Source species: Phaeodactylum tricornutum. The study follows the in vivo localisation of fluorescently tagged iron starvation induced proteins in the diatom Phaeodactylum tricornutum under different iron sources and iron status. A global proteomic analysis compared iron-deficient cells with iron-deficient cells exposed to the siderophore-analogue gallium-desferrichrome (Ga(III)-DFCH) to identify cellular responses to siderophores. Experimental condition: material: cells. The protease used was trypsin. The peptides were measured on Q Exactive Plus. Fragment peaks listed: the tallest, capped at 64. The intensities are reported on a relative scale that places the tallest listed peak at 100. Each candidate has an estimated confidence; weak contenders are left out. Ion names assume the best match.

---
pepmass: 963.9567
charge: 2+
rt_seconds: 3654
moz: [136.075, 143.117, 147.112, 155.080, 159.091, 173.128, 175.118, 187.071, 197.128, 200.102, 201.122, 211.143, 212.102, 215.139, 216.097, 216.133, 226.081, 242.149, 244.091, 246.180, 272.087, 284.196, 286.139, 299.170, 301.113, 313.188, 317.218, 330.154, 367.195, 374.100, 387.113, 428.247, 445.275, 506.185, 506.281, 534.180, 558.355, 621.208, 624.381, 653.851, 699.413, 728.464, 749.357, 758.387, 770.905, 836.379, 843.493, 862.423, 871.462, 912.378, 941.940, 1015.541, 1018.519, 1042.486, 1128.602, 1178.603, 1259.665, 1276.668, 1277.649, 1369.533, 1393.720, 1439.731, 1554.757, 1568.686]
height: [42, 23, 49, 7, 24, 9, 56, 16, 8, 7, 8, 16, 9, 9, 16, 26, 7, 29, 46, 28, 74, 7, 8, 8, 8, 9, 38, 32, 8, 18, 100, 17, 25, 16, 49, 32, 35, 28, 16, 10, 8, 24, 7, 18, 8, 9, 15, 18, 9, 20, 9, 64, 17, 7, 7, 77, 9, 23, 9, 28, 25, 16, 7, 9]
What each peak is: 147.112 (y1), 246.180 (y2), 317.218 (y3), 445.275 (y4), 558.355 (y5), 728.464 (y7), 843.493 (y8), 1015.541 (y10), 1178.603 (y11), 653.851 (y12++), 1393.720 (y13), 770.905 (y14++), 272.087 (b3), 387.113 (b4), 534.180 (b5), 621.208 (b6), 912.378 (b8), 1369.533 (b13), 428.247 (y4-NH3), 244.091 (a3), 506.185 (a5), 187.071 (int DA), 200.102 (int QA), 216.133 (int SK), 242.149 (int LQ), 284.196 (int GIL), 286.139 (int DGI), 299.170 (int QAV), 313.188 (int LQA), 136.075 (imm. Y)
Possible peptides:
1. [+27.9949]-GDADFSKYGDDGILQAVK (0.90)
Molecular formula: C84H127N21O31
Intensity explained: 64%
Bond coverage: 13 of 17
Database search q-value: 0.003
Neutral mass: 1925.899 Da